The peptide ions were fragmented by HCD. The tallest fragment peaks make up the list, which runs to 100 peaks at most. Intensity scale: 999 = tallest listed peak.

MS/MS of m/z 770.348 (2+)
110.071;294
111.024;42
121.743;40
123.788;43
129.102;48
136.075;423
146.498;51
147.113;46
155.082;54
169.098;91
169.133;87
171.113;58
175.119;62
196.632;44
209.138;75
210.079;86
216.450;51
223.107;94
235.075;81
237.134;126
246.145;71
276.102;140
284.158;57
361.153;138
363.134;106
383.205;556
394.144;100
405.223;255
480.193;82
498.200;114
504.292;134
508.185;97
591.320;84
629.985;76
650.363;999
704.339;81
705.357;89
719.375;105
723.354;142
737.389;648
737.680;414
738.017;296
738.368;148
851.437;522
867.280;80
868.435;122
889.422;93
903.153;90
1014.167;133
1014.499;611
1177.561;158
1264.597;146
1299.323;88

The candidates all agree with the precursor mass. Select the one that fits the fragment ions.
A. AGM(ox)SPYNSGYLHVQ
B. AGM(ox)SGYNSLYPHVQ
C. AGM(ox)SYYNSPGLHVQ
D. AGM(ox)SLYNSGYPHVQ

Answer: C
Ion matches (b and y): 6 for A, 6 for B, 10 for C and 6 for D.

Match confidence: 99%
Annotated peaks: 110.071 -> Imm-H | 136.075 -> Imm-Y | 155.082 -> int(PG) | 171.113 -> int(GL) | 209.138 -> int(HV-CO) | 235.075 -> int(M(ox)S) | 237.134 -> int(HV) | 246.145 -> y2 | 276.102 -> b3 | 363.134 -> b4 | 383.205 -> y3 | 405.223 -> int(PGLH) | 504.292 -> int(PGLHV) | 508.185 -> b5-H2O | 650.363 -> y6 | 737.389 -> y7 | 851.437 -> y8 | 1014.499 -> y9 | 1177.561 -> y10 | 1264.597 -> y11